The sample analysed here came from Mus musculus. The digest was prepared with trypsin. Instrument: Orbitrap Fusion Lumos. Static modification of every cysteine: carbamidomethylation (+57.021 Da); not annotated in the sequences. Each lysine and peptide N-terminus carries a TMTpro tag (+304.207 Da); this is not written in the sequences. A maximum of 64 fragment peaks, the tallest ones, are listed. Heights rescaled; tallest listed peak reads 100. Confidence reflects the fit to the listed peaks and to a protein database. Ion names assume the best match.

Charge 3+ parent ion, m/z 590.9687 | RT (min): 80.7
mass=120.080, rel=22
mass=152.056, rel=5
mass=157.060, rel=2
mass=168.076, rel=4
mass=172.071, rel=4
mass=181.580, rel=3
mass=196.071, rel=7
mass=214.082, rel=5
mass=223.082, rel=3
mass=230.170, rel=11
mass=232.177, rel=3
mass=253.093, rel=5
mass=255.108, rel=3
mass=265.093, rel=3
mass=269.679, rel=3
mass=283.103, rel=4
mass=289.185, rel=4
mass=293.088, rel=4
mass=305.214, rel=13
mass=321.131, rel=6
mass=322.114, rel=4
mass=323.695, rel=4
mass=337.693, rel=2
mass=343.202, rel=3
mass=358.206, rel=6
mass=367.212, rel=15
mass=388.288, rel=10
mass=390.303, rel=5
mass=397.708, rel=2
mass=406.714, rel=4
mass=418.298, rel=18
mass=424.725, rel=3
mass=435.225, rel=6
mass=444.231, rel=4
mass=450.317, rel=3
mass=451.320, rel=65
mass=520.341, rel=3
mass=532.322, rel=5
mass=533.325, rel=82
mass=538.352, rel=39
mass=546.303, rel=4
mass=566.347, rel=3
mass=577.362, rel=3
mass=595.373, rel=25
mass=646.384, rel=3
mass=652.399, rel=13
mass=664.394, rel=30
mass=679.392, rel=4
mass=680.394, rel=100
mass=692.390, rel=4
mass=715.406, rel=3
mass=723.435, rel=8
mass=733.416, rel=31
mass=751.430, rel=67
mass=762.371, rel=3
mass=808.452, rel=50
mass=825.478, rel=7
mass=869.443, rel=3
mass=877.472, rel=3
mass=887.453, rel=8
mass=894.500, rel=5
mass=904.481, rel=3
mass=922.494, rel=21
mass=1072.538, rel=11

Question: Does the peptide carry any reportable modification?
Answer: Yes, list phosphorylation on S8.

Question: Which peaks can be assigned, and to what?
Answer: 451.320 (y1); 538.352 (y2); 269.679 (y2^2); 595.373 (y3); 762.371 (y4); 418.298 (b1); 533.325 (b2); 680.394 (b3); 751.430 (b4); 808.452 (b5); 922.494 (b6); 520.341 (y2-H2O); 577.362 (y3-H2O); 289.185 (y3-H2O^2); 664.394 (y4-H3PO4); 733.416 (b4-H2O); 904.481 (b6-H2O); 390.303 (a1); 652.399 (a3); 723.435 (a4); 894.500 (a6); 172.071 (int. GN); 120.080 (imm. F); 305.214 (cleaved tag)

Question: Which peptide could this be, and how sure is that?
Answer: LDFAGNSS[Phospho]GSK
Estimated probability: 0.98
Other possibilities: -

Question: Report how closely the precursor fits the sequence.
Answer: theoretical_mz=590.9688; error=-0.2 ppm.

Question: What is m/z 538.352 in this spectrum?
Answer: Ion: y2. m/z: 538.352. Corresponds to the last 2 residues (SK), charge 1+.

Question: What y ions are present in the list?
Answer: y1, y2, y3 and y4.